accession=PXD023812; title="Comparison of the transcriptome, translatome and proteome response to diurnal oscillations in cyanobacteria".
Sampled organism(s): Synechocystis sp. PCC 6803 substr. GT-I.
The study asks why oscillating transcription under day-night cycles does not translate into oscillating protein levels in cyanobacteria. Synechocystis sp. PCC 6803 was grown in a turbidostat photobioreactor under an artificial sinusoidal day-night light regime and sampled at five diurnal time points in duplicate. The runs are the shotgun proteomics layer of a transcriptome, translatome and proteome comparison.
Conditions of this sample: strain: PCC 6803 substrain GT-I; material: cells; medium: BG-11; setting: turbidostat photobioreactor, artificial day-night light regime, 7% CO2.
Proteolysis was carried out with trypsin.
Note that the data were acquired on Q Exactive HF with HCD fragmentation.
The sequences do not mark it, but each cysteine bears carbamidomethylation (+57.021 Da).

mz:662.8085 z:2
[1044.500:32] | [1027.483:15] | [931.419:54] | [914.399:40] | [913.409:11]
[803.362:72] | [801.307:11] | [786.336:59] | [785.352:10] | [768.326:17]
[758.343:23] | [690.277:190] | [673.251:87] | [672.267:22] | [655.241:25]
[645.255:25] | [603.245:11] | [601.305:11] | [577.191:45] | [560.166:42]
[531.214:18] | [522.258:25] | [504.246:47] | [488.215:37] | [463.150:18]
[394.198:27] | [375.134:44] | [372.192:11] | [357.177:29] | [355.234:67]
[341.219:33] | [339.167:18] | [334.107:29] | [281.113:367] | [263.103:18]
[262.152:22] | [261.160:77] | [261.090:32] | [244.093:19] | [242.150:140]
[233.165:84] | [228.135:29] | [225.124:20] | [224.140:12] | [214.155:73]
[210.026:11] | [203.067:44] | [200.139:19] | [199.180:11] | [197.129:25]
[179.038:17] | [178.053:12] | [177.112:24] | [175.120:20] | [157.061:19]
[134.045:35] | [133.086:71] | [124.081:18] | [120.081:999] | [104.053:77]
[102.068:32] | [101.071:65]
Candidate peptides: {"SDMENLIQIFD": 0.99}
PTMs: none
Chemical formula: C57H89N13O21S
Calculated mass: 1323.6017 Da
Share of listed intensity explained: 87%
Backbone bonds with an ion: 9 of 10
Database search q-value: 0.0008
Specificity: one end was not made by the enzyme
Residues whose order the peaks leave open: S1-D2
Assignments:
101.071 imm. Q
104.053 imm. M
120.081 imm. F
134.045 y1
200.139 internal-NL-CO
203.067 b2
214.155 internal-IQ-CO
228.135 internal-NL
233.165 internal-IF-CO
242.150 internal-IQ
244.093 internal-EN
261.090 internal-ME
261.160 internal-IF
263.103 y2-H2O
281.113 y2
334.107 b3
339.167 internal-ENL-H2O
341.219 internal-NLI
355.234 internal-LIQ
357.177 internal-ENL
375.134 internal-MEN
394.198 y3
463.150 b4
488.215 internal-MENL
504.246 y4-H2O
522.258 y4
560.166 b5-NH3
577.191 b5
672.267 b6-H2O
673.251 b6-NH3
690.277 b6
785.352 b7-H2O
786.336 b7-NH3
803.362 b7
913.409 b8-H2O
914.399 b8-NH3
931.419 b8
1027.483 b9-NH3
1044.500 b9